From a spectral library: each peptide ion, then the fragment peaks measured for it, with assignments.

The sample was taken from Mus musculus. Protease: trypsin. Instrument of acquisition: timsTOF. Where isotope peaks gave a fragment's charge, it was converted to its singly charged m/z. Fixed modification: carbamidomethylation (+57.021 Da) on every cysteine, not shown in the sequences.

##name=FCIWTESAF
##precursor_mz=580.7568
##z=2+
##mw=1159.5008
m/z (Th)  Height    label
-----------------------------
84.04     41        immonium E-18
84.08     14
86.10     262       immonium L/I
101.07    13
102.06    98        immonium E
103.05    20
120.08    999       immonium F
129.10    19
130.06    114
131.05    16
131.08    84        int(SA-28)
132.10    22
133.04    35        immonium C(cam)
136.08    22
143.12    15
149.06    19
152.06    35
159.08    106       int(SA)
159.09    73        immonium W
165.10    72
166.09    923       y1
173.13    15
181.06    45
191.12    32
199.07    59
200.14    33
201.12    16
203.10    15        int(TE-28)
213.09    15        int(TE-18)
228.13    19
229.15    35
231.10    40        int(TE)
237.12    143       y2
246.13    25        int(CI-28)
274.12    38        int(CI)
280.11    24        a2
288.14    40        int(WT)
291.08    24
300.12    56
300.17    27        int(IW)
308.11    255       b2
324.15    19        y3
330.18    85
357.15    24
371.15    29
383.21    16        int(IWT-18)
399.16    25        int(WTE-18)
401.22    15        int(IWT)
417.17    18        int(WTE)
421.19    140       b3
448.16    31
460.20    25        int(CIW)
470.24    37
486.20    33
490.21    13
504.22    26
561.25    39        int(CIWT)
607.27    60        b4
680.32    13        a5
690.30    43        b5-18
708.32    32        b5
820.40    17
888.37    13
906.38    29        b7-18
How sure: confident